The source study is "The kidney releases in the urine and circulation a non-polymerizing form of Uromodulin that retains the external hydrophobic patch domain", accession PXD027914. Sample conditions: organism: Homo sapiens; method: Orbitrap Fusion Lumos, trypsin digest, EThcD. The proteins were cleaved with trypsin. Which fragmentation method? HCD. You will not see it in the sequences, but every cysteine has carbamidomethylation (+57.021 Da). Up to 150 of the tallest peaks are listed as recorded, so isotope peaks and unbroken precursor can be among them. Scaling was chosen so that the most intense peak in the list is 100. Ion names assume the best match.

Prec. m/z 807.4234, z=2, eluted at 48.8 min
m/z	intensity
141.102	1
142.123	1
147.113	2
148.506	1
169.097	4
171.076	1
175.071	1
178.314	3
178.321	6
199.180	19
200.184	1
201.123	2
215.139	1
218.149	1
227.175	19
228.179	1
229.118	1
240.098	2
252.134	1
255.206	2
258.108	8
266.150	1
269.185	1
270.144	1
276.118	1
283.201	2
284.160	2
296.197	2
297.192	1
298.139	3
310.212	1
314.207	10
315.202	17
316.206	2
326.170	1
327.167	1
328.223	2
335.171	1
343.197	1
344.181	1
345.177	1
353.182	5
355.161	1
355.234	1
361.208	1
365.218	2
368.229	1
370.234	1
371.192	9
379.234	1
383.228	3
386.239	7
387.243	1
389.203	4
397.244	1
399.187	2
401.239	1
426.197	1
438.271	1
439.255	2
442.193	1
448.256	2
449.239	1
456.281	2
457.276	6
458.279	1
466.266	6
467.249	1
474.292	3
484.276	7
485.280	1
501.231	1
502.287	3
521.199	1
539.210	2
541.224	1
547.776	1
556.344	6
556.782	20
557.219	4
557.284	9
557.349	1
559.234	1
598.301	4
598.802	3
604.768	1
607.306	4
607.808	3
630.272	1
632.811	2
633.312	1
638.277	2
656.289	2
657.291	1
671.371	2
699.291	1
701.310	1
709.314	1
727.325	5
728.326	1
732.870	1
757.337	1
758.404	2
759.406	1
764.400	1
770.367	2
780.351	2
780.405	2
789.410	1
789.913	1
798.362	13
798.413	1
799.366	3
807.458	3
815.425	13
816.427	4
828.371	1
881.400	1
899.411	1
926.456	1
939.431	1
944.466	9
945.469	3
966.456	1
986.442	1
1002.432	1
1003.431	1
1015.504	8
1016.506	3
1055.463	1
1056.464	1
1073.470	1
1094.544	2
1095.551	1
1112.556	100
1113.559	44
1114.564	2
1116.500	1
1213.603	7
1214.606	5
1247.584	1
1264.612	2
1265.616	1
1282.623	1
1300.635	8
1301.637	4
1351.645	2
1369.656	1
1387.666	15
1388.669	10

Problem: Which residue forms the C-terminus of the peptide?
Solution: Lysine, i.e. K.

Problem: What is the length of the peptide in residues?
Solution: A total of 17 residues.

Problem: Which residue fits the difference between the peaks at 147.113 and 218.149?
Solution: They sit 71.036 apart, and that matches alanine (A) (residue mass 71.037).

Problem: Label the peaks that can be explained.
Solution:
* 141.102 = internal PA-CO
* 147.113 = y1+
* 169.097 = internal PA
* 175.071 = internal SS
* 199.180 = a2+
* 200.184 = a2+ 13C
* 201.123 = y2-NH3+
* 218.149 = y2+
* 227.175 = b2+
* 228.179 = b2+ 13C
* 240.098 = internal AEG-H2O
* 252.134 = internal TPA-H2O
* 258.108 = internal AEG
* 270.144 = internal TPA
* 276.118 = internal SST
* 296.197 = b3-H2O+
* 297.192 = y3-H2O+
* 298.139 = internal PAE
* 314.207 = b3+
* 315.202 = y3+
* 316.206 = y3+ 13C
* 355.161 = internal PAEG
* 368.229 = y4-H2O+
* 371.192 = y8-NH3++
* 383.228 = b4-H2O+
* 386.239 = y4+
* 387.243 = y4+ 13C
* 389.203 = internal LSST
* 399.187 = internal TPAE
* 401.239 = b4+
* 442.193 = internal PAEGS
* 457.276 = y5+
* 458.279 = y5+ 13C
* 474.292 = a5+
* 484.276 = b5-H2O+
* 485.280 = b5-H2O+ 13C
* 502.287 = b5+
* 547.776 = y12-H2O++
* 556.344 = y6+
* 556.782 = y12++
* 557.219 = internal PAEGSD
* 557.284 = y12++ 13C
* 598.301 = y13-H2O++
* 598.802 = y13-H2O++ 13C
* 607.306 = y13++
* 607.808 = y13++ 13C
* 671.371 = y7+
* 758.404 = y8+
* 759.406 = y8+ 13C
* 798.413 = precursor-H2O++
* 815.425 = y9+
* 816.427 = y9+ 13C
* 926.456 = y10-H2O+
* 944.466 = y10+
* 945.469 = y10+ 13C
* 1015.504 = y11+
* 1016.506 = y11+ 13C
* 1094.544 = y12-H2O+
* 1095.551 = y12-H2O+ 13C
* 1112.556 = y12+
* 1113.559 = y12+ 13C
* 1114.564 = y12+ 13C2
* 1213.603 = y13+
* 1214.606 = y13+ 13C
* 1282.623 = y14-H2O+
* 1300.635 = y14+
* 1301.637 = y14+ 13C
* 1369.656 = y15-H2O+
* 1387.666 = y15+
* 1388.669 = y15+ 13C

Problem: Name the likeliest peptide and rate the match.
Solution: LLSSTPAEGSDVAAPAK
Assignment confidence: 99%
Could also be: -

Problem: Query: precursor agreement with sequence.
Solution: Calculation gives m/z 807.4227, hence an error of +0.9 ppm.